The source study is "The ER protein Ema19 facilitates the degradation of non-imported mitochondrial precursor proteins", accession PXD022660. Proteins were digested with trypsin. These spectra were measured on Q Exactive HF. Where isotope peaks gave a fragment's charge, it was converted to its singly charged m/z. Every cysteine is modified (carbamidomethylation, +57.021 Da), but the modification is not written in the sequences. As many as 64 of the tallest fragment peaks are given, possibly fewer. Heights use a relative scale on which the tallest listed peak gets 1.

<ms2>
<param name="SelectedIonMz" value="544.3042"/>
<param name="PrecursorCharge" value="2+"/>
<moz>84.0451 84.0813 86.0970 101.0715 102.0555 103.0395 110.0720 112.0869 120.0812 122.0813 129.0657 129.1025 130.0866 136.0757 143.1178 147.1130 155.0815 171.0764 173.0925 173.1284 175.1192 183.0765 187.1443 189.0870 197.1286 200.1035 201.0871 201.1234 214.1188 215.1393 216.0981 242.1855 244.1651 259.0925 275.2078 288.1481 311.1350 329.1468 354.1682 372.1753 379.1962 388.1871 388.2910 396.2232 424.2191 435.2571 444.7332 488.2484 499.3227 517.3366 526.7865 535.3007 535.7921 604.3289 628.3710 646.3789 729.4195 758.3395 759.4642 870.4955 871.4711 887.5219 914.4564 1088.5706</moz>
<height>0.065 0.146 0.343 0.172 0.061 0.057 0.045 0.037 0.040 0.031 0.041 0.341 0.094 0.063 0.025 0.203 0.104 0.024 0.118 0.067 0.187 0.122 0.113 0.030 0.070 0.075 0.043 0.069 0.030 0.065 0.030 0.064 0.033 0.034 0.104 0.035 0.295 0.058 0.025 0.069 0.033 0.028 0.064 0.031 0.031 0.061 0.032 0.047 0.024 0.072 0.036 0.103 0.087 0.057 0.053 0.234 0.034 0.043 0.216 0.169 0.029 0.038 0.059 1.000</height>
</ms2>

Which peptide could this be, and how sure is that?
EAQIEELKK
P(correct): 0.99

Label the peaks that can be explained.
y1 +K (147.1130) | y2 +K (275.2078) | y3 +L (388.2910) | y4 +E (517.3366) | y5 +E (646.3789) | y6 +I (759.4642) | y7 +Q (887.5219) | b2 +EA (201.0871) | b3 +Q (329.1468) | y1-H2O (129.1025) | y1-NH3 (130.0866) | y4-H2O (499.3227) | y5-H2O (628.3710) | y7-NH3 (870.4955) | y7-H2O^2 (435.2571) | b2-H2O (183.0765) | b3-H2O (311.1350) | b4-H2O (424.2191) | a1 (102.0555) | a2 (173.0925) | p-H2O^2 (535.3007) | p-NH3^2 (535.7921) | int(AQ) (200.1035) | int(LK) (242.1855) | int(EE) (259.0925) | int(IEE-H2O) (354.1682) | int(IEE) (372.1753) | immonium E-H2O (84.0451) | immonium K-NH3 (84.0813) | immonium L/I (86.0970) | immonium Q (101.0715)